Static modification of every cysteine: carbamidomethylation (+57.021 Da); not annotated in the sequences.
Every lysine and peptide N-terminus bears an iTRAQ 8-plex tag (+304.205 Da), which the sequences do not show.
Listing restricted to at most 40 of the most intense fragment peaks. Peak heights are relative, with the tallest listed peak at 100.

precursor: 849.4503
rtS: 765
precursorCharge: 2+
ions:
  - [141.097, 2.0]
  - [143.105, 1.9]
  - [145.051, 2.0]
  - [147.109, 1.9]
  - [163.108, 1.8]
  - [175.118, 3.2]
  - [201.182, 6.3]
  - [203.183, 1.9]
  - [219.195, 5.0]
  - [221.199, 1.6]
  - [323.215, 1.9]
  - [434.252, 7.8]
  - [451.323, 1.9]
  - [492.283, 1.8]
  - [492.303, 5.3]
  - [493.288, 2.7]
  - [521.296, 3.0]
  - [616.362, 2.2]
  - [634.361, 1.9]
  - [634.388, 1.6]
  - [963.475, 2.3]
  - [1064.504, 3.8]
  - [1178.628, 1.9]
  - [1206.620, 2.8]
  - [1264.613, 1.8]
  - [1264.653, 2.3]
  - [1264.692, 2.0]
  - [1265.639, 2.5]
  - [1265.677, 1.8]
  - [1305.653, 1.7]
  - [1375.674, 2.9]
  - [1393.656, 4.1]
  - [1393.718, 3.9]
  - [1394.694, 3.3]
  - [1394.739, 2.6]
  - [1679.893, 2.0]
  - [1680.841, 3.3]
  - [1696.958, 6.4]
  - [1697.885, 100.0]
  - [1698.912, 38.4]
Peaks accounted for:
| m/z | ion |
|---|---|
| 175.118 | y1 +R |
| 492.283 | y4 +VAF |
| 963.475 | y8 |
| 1064.504 | y9 +T |
| 1264.613 | y11 +SI |
| 434.252 | b1 +E |
| 521.296 | b2 +S |
| 634.361 | b3 +I |
| 1305.653 | b9 |
| 616.362 | b3-H2O |
| 493.288 | a2 |
Putative peptide: ESITNQNDVAFR - 0.90
Modifications: only the fixed ones; Mass error: +10.2 ppm; Bond coverage: 7 of 11; Organism: Arachis hypogaea; Precursor neutral mass: 1696.886 Da

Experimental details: Origin (species): Arachis hypogaea. Experimental condition: run type: fraction series; material: shell; extract: high-pH reversed-phase peptide fraction; itraq channels: mixed treatment conditions. Enzymatic digestion was performed using trypsin. The instrument in this experiment was TripleTOF 5600.